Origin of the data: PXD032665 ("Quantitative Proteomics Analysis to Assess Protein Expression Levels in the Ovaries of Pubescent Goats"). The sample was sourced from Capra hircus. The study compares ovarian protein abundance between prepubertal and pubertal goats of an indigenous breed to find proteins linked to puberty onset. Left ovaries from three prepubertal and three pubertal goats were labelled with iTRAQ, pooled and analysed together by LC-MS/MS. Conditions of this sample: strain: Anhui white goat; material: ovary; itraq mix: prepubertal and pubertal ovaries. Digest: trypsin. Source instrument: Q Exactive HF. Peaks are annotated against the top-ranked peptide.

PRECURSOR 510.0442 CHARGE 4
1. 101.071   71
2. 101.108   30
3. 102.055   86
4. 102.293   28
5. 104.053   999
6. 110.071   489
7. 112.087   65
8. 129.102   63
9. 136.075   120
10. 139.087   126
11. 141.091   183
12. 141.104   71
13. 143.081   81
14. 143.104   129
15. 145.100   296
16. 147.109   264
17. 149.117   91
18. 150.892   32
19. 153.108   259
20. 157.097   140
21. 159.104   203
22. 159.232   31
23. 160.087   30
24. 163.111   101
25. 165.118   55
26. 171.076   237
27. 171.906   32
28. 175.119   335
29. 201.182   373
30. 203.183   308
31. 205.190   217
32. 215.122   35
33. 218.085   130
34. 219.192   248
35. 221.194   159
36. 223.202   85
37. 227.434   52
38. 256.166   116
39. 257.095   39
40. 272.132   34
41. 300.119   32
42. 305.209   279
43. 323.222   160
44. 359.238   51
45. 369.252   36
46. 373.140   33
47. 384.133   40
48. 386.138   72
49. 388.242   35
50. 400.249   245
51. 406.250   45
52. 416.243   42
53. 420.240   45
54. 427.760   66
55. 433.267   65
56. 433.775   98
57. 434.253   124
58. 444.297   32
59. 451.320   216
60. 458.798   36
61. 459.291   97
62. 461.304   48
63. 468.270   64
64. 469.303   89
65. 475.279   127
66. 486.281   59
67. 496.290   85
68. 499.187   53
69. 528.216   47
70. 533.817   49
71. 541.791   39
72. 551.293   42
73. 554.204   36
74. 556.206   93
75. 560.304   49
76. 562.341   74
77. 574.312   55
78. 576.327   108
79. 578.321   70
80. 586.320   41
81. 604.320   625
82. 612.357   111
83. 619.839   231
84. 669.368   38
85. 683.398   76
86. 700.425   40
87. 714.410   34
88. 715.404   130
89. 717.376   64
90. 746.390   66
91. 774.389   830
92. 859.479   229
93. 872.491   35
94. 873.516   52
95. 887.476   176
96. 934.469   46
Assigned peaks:
175.12  y1 +R
700.43  y6
400.25  y7(2+) +V
486.28  y9(2+) +GD
586.32  y11(2+) +AE
434.25  b1 +[iTRAQ8plex]-E
433.78  b2(2+) +K[iTRAQ8plex]
469.30  b3(2+) +A
533.82  b4(2+) +E
562.34  b5(2+) +G
619.84  b6(2+) +D
669.37  b7(2+) +V
612.36  y5-17
683.40  y6-17
541.79  y10-18(2+)
102.06  imm E
112.09  imm R-17
ID: [iTRAQ8plex]-EK[iTRAQ8plex]AEGDVAALNRR, 90%
PTMs: an iTRAQ 8-plex tag on the N-terminus and an iTRAQ 8-plex tag on K2
Elemental formula: C72[13C]14H149N27[15N]2O27
Calculated mass: 2036.1588 Da
Bonds covered: 8 of 12
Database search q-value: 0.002
Observed mass: 2036.148 Da
Order not shown by the fragments: A8-R12